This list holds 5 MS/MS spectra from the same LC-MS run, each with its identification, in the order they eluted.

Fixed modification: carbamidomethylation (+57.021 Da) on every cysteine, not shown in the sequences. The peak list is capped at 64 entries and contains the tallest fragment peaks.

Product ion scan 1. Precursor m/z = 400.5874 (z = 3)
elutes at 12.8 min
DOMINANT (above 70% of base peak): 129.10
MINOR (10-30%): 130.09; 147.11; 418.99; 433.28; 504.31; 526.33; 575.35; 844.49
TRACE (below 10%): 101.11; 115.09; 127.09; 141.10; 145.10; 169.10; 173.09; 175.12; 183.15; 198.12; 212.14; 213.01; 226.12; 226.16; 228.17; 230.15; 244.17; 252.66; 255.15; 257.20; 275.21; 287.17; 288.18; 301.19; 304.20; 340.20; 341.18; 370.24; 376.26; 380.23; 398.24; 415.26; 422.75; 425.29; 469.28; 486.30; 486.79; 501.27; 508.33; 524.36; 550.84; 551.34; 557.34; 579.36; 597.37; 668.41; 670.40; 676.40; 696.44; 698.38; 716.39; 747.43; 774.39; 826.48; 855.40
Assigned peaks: [(147.11, "y1"), (275.21, "y2"), (376.26, "y3"), (433.28, "y4"), (504.31, "y5"), (252.66, "y5(2+)"), (575.35, "y6"), (288.18, "y6(2+)"), (676.40, "y7"), (747.43, "y8"), (844.49, "y9"), (422.75, "y9(2+)"), (486.79, "y10(2+)"), (550.84, "y11(2+)"), (228.17, "b2"), (524.36, "b5"), (696.44, "b7"), (129.10, "y1-H2O"), (130.09, "y1-NH3"), (257.20, "y2-H2O"), (415.26, "y4-H2O"), (486.30, "y5-H2O"), (557.34, "y6-H2O"), (826.48, "y9-H2O"), (304.20, "b6-H2O(2+)"), (141.10, "int PA-CO"), (145.10, "int AT-CO"), (169.10, "int PA"), (173.09, "int AT"), (212.14, "int TK-H2O"), (226.16, "int KP"), (230.15, "int TK"), (287.17, "int GTK"), (341.18, "int PATA"), (398.24, "int KPAT"), (425.29, "int KKPA"), (101.11, "immonium K"), (551.34, "y11(2+) iso1")]
Best candidate: VKKPATAAGTKK
Confidence in the match: 0.99

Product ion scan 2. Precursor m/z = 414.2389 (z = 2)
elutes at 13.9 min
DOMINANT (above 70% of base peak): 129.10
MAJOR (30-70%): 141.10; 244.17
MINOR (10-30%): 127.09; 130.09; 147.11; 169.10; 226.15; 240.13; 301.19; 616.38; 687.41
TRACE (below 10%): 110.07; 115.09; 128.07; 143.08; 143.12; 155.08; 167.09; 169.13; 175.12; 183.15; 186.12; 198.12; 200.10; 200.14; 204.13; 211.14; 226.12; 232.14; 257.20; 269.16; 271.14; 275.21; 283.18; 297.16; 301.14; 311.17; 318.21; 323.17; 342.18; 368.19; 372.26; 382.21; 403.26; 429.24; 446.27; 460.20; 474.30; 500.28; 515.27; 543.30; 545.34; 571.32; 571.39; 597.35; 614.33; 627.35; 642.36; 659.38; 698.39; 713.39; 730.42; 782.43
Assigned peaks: [(147.11, "y1"), (275.21, "y2"), (403.26, "y4"), (474.30, "y5"), (545.34, "y6"), (616.38, "y7"), (687.41, "y8"), (129.10, "y1-H2O"), (130.09, "y1-NH3"), (257.20, "y2-H2O")]
Best candidate: [Carbamyl]-PAAAAGAKK
Confidence in the match: 0.85
Alternative assignments: another sequence or form (0.15)

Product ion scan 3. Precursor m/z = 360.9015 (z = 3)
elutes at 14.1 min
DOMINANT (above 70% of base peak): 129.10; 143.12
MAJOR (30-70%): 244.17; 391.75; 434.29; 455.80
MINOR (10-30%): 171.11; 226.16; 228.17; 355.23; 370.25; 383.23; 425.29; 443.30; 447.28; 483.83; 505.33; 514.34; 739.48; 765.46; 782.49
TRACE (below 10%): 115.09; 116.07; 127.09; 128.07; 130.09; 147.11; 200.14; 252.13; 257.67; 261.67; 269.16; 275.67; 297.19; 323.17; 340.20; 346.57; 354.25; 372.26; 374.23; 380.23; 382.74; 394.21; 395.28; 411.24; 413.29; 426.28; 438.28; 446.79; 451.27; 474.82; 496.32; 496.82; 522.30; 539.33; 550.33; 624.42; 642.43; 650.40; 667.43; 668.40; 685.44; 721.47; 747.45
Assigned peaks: [(147.11, "y1"), (244.17, "y2"), (372.26, "y3"), (443.30, "y4"), (514.34, "y5"), (257.67, "y5(2+)"), (642.43, "y6"), (739.48, "y7"), (370.25, "y7(2+)"), (434.29, "y8(2+)"), (483.83, "y9(2+)"), (355.23, "b7(2+)"), (129.10, "y1-H2O"), (130.09, "y1-NH3"), (226.16, "y2-H2O"), (354.25, "y3-H2O"), (425.29, "y4-H2O"), (550.33, "b5-NH3"), (275.67, "b5-NH3(2+)"), (297.19, "int PKA"), (496.32, "int PKAAK")]
Best candidate: [Carbamyl]-AVKPKAAKPK
Confidence in the match: 0.99

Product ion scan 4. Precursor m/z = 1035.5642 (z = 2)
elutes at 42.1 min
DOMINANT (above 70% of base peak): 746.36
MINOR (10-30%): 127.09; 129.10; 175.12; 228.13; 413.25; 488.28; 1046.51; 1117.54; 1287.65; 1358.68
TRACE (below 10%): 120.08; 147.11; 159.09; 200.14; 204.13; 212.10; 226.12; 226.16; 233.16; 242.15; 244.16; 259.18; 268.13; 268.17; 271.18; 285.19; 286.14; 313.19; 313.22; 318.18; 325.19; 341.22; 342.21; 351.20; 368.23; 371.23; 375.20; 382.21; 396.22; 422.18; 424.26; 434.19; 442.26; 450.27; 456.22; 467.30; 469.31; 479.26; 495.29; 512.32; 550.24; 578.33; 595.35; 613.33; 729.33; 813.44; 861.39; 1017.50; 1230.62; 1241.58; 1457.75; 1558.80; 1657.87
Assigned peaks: [(175.12, "y1"), (422.18, "y3"), (550.24, "y4"), (746.36, "y6"), (861.39, "y7"), (1046.51, "y9"), (1117.54, "y10"), (1230.62, "y11"), (1287.65, "y12"), (1358.68, "y13"), (1457.75, "y14"), (1558.80, "y15"), (1657.87, "y16"), (413.25, "b4"), (512.32, "b5"), (729.33, "y6-NH3"), (396.22, "b4-NH3"), (495.29, "b5-NH3"), (595.35, "b6-H2O"), (200.14, "int VQ-CO"), (228.13, "int VQ"), (242.15, "int AGL"), (313.19, "int AGLA"), (325.19, "int PVQ"), (341.22, "int VAGL"), (371.23, "int VTVA")]
Best candidate: [Carbamyl]-AGIKVTVAGLAGKDPVQCSR
Confidence in the match: 0.98

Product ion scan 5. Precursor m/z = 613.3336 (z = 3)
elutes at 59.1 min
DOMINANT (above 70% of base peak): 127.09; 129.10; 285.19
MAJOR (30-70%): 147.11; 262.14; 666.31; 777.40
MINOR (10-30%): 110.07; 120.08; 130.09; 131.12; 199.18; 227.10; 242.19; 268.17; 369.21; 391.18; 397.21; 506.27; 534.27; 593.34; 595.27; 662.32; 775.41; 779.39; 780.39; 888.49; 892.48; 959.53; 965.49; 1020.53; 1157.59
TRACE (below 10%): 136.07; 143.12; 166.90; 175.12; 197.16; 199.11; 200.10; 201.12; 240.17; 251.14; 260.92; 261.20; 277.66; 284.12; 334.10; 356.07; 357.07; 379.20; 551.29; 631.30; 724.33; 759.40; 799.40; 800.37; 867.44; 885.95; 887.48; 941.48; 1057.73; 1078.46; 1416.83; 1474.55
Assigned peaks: [(147.11, "y1"), (262.14, "y2"), (391.18, "y3"), (595.27, "y5"), (666.31, "y6"), (779.39, "y7"), (892.48, "y8"), (1020.53, "y9"), (1157.59, "y10"), (777.40, "y14(2+)"), (285.19, "b2"), (130.09, "y1-NH3"), (268.17, "b2-NH3"), (129.10, "a1"), (199.11, "int PE-CO"), (227.10, "int PE"), (284.12, "int PEG"), (397.21, "int PEGL"), (534.27, "int PEGLH"), (662.32, "int PEGLHQ"), (110.07, "immonium H"), (120.08, "immonium F")]
Best candidate: [Carbamyl]-LKPEGLHQLLAGFEDK
Confidence in the match: 0.98

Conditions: Sample source (organism): Homo sapiens. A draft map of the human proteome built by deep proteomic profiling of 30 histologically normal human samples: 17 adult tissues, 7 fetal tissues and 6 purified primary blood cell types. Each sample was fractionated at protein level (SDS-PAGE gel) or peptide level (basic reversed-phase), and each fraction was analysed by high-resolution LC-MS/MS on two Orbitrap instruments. Sample conditions: clinical group: histologically normal; time: adult; material: CD4+ T cells; extract: SDS-PAGE gel protein fractionation; method: gel fractionation, LTQ Orbitrap Velos; fraction: 12. Protease used: trypsin. Fragmentation used: HCD.